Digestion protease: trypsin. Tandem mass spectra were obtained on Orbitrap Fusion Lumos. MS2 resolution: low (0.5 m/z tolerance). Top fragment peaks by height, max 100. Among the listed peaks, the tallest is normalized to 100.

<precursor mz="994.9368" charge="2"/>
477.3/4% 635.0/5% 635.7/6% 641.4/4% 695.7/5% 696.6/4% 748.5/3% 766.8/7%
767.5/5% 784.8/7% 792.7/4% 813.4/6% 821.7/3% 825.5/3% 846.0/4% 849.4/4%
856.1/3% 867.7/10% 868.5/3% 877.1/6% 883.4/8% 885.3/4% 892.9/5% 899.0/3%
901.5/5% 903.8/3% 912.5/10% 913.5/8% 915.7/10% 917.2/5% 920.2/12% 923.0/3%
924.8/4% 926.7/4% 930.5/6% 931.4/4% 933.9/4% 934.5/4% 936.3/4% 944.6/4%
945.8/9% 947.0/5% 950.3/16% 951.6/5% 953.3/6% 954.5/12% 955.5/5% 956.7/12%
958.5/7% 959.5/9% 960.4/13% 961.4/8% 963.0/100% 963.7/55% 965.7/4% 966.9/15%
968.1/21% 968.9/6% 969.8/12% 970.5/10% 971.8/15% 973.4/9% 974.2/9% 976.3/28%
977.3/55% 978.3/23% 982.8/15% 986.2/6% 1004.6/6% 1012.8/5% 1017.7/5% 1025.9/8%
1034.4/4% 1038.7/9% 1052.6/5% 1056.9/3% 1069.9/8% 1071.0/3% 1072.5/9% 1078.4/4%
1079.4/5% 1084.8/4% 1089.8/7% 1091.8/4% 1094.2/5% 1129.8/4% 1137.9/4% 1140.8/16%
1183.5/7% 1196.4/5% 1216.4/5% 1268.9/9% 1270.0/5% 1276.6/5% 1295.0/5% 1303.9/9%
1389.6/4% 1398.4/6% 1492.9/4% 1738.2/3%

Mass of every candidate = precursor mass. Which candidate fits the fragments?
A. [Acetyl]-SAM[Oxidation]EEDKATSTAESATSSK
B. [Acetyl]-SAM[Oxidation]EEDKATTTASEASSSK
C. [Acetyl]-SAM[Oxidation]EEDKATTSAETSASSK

Chosen: B ([Acetyl]-SAM[Oxidation]EEDKATTTASEASSSK).

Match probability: 99%
What each peak is: y9 867.7; y12 +ATT 1140.8; y13 +K 1268.9; b4 477.3; b8 920.2; y11-NH3 1052.6; b9-NH3 1004.6; b12-H2O 1276.6; y9 13C 868.5; y13 13C 1270.0